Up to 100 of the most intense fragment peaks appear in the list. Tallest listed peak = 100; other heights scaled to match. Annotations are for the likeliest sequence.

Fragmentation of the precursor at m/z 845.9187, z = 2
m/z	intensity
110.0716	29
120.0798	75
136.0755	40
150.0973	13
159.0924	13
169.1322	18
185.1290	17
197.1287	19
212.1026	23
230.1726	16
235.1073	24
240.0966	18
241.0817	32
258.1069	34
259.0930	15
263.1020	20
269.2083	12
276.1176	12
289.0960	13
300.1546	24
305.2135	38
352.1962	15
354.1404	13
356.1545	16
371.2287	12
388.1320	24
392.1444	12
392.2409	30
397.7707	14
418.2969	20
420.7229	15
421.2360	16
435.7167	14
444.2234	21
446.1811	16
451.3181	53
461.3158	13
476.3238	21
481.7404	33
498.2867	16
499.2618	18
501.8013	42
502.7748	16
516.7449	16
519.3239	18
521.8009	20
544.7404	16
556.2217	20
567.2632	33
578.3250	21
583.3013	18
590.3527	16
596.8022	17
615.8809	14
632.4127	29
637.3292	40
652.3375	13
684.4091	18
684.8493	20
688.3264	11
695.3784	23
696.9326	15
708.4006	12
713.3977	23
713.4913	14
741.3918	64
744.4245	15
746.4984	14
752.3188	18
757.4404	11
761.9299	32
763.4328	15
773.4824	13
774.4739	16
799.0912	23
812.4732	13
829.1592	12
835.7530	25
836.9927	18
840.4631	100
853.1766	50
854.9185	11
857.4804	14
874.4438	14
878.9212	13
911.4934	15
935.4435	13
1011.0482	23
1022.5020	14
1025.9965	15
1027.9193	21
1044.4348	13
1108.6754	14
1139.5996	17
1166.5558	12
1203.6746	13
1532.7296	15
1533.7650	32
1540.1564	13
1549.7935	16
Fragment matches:
276.12 y2 +QE
418.30 b1 +[TMTpro]-L
578.33 b2 +C[Carbamidomethyl]
741.39 b3 +Y
840.46 b4 +V
911.49 b5 +A
1139.60 b7 +LD
258.11 y2-H2O
259.09 y2-NH3
388.13 y3-NH3
713.40 a3
300.15 int(ALD)
392.14 int(DFE)
120.08 immonium F
136.08 immonium Y
305.21 intact tag
Sequences that fit: {"[TMTpro]-LC[Carbamidomethyl]YVALDFEQE": "high, 99%"}
PTMs: a TMTpro tag on the N-terminus and carbamidomethylation on C2; Elemental formula: C70[13C]7H116N14[15N]2O24S; Intensity explained: 25%; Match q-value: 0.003; Precursor neutral mass: 1689.823 Da; Peptide ends: one end was not made by the enzyme

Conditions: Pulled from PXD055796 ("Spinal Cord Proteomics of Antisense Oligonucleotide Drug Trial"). The sample was sourced from Homo sapiens. The sample: run type: fraction series; material: spinal cord tissue; extract: high-pH reversed-phase peptide fraction; fraction: 86. The proteins underwent trypsin digestion. Acquisition: HCD on Orbitrap Astral.